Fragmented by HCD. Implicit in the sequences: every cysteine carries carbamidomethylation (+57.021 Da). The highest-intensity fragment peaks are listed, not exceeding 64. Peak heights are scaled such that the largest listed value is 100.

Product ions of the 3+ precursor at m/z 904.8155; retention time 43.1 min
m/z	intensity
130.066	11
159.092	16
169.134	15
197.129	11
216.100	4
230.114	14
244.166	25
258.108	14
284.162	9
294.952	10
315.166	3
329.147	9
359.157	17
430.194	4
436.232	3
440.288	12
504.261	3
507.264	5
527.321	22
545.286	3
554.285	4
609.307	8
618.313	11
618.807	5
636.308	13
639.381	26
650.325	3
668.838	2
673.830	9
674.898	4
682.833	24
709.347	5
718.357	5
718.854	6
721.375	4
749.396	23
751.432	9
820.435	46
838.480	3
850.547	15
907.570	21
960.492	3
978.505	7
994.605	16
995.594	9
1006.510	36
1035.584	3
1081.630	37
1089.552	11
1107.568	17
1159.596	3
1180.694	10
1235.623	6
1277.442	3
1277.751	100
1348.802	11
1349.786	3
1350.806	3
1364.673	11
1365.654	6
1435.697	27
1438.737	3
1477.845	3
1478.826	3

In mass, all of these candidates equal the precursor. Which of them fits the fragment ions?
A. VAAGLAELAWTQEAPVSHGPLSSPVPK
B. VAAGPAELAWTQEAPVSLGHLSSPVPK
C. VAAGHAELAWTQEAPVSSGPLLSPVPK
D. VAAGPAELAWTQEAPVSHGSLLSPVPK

Select C (VAAGHAELAWTQEAPVSSGPLLSPVPK).

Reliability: very strong, 99%
Interpreted peaks:
159.092 → Imm-W
169.134 → internal-PV-CO
197.129 → internal-PV
230.114 → internal-TQ
244.166 → y2+
258.108 → internal-QE
284.162 → internal-PVS
329.147 → internal-QEA
359.157 → internal-TQE
430.194 → internal-TQEA
436.232 → b5+
440.288 → y4+
507.264 → b6+
527.321 → y5+
545.286 → b11-H2O++
554.285 → b11++
609.307 → b12-H2O++
618.313 → b12++
636.308 → b7+
639.381 → y13++
673.830 → b13-H2O++
674.898 → y14++
682.833 → b13++
709.347 → b14-H2O++
718.357 → b14++
718.854 → b14++ 13C
749.396 → b8+
820.435 → b9+
850.547 → y8+
907.570 → y9+
994.605 → y10+
1006.510 → b10+
1081.630 → y11+
1089.552 → b11-H2O+
1107.568 → b11+
1180.694 → y12+
1235.623 → b12+
1277.751 → y13+
1348.802 → y14+
1364.673 → b13+
1435.697 → b14+
1477.845 → y15+